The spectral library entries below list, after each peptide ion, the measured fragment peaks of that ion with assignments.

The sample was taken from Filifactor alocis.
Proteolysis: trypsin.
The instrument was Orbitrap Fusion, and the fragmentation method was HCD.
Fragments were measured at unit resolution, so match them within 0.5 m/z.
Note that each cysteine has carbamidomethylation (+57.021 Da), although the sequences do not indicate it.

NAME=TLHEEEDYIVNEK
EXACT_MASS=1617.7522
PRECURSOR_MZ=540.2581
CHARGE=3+
(147.10,6.6) y1
(204.98,9.4)
(213.18,4.3)
(214.17,5.2)
(233.12,7.6)
(249.04,5.0)
(258.03,5.7) y2-H2O
(267.21,4.2)
(276.11,4.2) y2
(352.23,6.9) b3
(357.83,100.0)
(358.80,5.4)
(372.24,5.6) y3-H2O
(390.20,14.8) y3
(421.89,5.8)
(427.79,4.2) b7 2+
(476.84,20.9)
(481.20,5.7) b4
(486.38,4.7)
(489.20,45.0) y4
(490.21,9.9) y4 iso1
(495.48,4.2)
(504.11,4.2)
(602.39,27.2) y5
(603.41,6.6) y5 iso1
(610.25,6.3) b5
(640.16,4.9)
(739.25,4.4) b6
(765.37,7.9) y6
(775.37,6.0)
(836.23,6.4)
(845.27,5.3)
(846.45,11.8)
(847.47,6.3)
(854.28,29.9) b7
(855.34,11.0) b7 iso1
(886.36,4.7)
(989.45,6.3)
(1017.28,16.7) b8
(1018.29,9.1) b8 iso1
END
Estimated probability: 99%

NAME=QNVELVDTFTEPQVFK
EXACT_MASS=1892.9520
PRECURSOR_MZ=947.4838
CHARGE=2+
(225.05,14.6) b2-H2O
(226.16,22.5)
(243.05,41.6) b2
(297.21,29.0)
(324.12,16.6) b3-H2O
(325.06,59.1) b3-NH3
(342.08,29.4) b3
(454.11,72.9) b4-NH3
(455.13,20.6) b4-NH3 iso1
(471.14,17.8) b4
(514.25,20.3)
(566.12,16.3) b5-H2O
(567.20,33.7) b5-NH3
(611.84,25.2)
(616.47,29.8)
(618.32,100.0) y5
(619.30,29.8) y5 iso1
(666.36,19.1) b6-NH3
(683.31,15.4) b6
(716.18,78.8)
(716.95,15.8)
(848.36,26.0) y7
(849.48,14.5) y7 iso1
(850.74,30.4)
(938.63,58.8) prec-H2O 2+
(994.48,17.0)
(995.45,29.3) y8
(996.44,16.1) y8 iso1
(1096.47,30.1) y9
(1097.43,22.1) y9 iso1
(1211.46,86.9) y10
(1212.40,46.9) y10 iso1
(1213.39,19.2)
(1310.51,37.8) y11
(1311.54,42.6)
(1312.49,20.0)
(1423.54,29.4) y12
(1424.58,28.1) y12 iso1
(1552.62,22.4) y13
(1553.65,17.6) y13 iso1
END
Estimated probability: 99%

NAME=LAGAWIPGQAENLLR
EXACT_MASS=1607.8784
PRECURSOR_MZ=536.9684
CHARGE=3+
(154.93,10.3)
(157.01,13.2) a2 or y1-H2O
(159.06,15.5) W immonium
(172.03,9.5)
(175.11,10.4) y1
(185.21,13.8) b2
(272.05,7.5)
(283.06,25.0)
(285.08,7.1) a4
(313.05,13.0) b4
(315.08,12.3)
(355.04,7.6) b7 2+
(358.22,7.6) y6 2+
(386.07,13.5)
(413.18,11.0) y7-H2O 2+
(416.17,10.2)
(428.21,11.3)
(454.14,6.8)
(455.16,7.8)
(471.27,16.9) a5
(490.80,19.6)
(499.34,100.0) y9 2+ or b5
(500.24,16.4)
(515.33,18.3) y4
(567.32,9.1)
(612.33,13.8) b6
(631.22,8.4)
(644.31,17.7) y5
(645.30,6.7) y5 iso1
(715.35,36.3) y6
(716.36,20.2) y6 iso1
(843.41,10.2) y7
(844.30,7.2)
(883.38,7.2) y8-NH3
(900.39,24.7) y8
(901.37,12.7) y8 iso1
(980.61,7.6) y9-NH3
(997.44,41.1) y9
(998.38,26.7) y9 iso1
(999.34,10.3)
END
Estimated probability: 99%